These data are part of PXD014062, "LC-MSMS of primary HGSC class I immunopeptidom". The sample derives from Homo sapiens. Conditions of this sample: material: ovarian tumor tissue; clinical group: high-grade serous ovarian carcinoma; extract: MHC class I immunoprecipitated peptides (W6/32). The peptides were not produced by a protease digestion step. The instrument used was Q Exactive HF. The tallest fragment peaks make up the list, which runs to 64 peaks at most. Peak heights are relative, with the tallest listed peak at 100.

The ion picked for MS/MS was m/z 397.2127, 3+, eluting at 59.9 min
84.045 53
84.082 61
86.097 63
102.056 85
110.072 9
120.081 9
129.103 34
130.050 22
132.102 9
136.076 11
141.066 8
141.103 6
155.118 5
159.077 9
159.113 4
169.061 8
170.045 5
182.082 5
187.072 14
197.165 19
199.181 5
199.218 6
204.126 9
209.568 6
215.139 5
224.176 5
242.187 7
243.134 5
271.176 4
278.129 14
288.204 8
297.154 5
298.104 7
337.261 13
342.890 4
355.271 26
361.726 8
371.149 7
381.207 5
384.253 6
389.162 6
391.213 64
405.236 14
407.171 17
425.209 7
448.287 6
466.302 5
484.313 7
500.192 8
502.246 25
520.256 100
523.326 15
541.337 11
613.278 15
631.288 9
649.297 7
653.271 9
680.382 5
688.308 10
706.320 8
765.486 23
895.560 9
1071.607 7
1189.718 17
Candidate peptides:
#1 KLLEGEECRL, probability 65%
#2 KLLEGEECRI, probability 35%
The sequence fits with Ile and with Leu.
Ions assigned for the first candidate:
84.045 53 imm(E-H2O)
84.082 61 imm(K-NH3)
86.097 63 imm(L/I)
102.056 85 imm(E)
110.072 9 ?
120.081 9 ?
129.103 34 ?
130.050 22 ?
132.102 9 y1
136.076 11 ?
141.066 8 ?
141.103 6 ?
155.118 5 ?
159.077 9 ?
159.113 4 ?
169.061 8 ?
170.045 5 ?
182.082 5 ?
187.072 14 ?
197.165 19 ?
199.181 5 ?
199.218 6 ?
204.126 9 ?
209.568 6 ?
215.139 5 ?
224.176 5 b2-H2O
242.187 7 b2
243.134 5 ?
271.176 4 y2-NH3
278.129 14 ?
288.204 8 y2
297.154 5 ?
298.104 7 ?
337.261 13 b3-H2O
342.890 4 ?
355.271 26 b3
361.726 8 ?
371.149 7 int(ECR-H2O)
381.207 5 ?
384.253 6 ?
389.162 6 int(ECR)
391.213 64 y3
405.236 14 ?
407.171 17 ?
425.209 7 ?
448.287 6 ?
466.302 5 b4-H2O
484.313 7 b4
500.192 8 ?
502.246 25 y4-H2O
520.256 100 y4
523.326 15 b5-H2O
541.337 11 b5
613.278 15 ?
631.288 9 y5-H2O
649.297 7 y5
653.271 9 ?
680.382 5 ?
688.308 10 y6-H2O
706.320 8 y6
765.486 23 ?
895.560 9 ?
1071.607 7 ?
1189.718 17 ?